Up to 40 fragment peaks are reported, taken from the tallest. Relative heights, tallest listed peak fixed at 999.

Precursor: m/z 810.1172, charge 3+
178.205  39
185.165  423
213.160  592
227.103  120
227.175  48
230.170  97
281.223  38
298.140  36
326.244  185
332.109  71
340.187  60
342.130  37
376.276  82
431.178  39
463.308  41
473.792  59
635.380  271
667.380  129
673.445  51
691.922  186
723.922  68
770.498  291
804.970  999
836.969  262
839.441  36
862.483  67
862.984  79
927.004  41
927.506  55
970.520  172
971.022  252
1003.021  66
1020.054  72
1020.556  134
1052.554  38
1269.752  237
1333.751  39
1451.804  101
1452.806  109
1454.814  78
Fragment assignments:
376.276: y1
463.308: y2
673.445: y4
770.498: y5
1333.751: y9
667.380: y9 2+
723.922: y10 2+
836.969: y12 2+
213.160: b2
326.244: b3
1269.752: y9-CH4SO
635.380: y9-CH4SO 2+
691.922: y10-CH4SO 2+
804.970: y12-CH4SO 2+
185.165: a2
332.109: internal-SED
340.187: internal-PEL
342.130: internal-EDP
431.178: internal-VSED
230.170: cleaved tag
Possible identities:
1. VLIVSEDPELPYM[Oxidation]RPPLSK[TMT6plex]	0.95
Modified residues: oxidation on M13 and a TMT 6/10/11-plex tag on K19 | Formula: C108[13C]4H183N24[15N]O32S | Bond coverage: 9 of 18 | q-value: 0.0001 | Precursor neutral mass: 2427.330 Da | Stretches of unproven order: V1-L2, V4-D7, P8-E9, P11-R14, P16-L17

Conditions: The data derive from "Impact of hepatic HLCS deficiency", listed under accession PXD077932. Species sampled: Mus musculus. Sample conditions: run type: fraction series; material: liver; genotype: Hlcs floxed; time: 24 h fasted; tmt mix: eGFP-injected control and iCre-injected Hlcs liver knockout; fraction: 1. The peptides result from digestion with trypsin. Instrument = Orbitrap Fusion Lumos; fragmentation = HCD.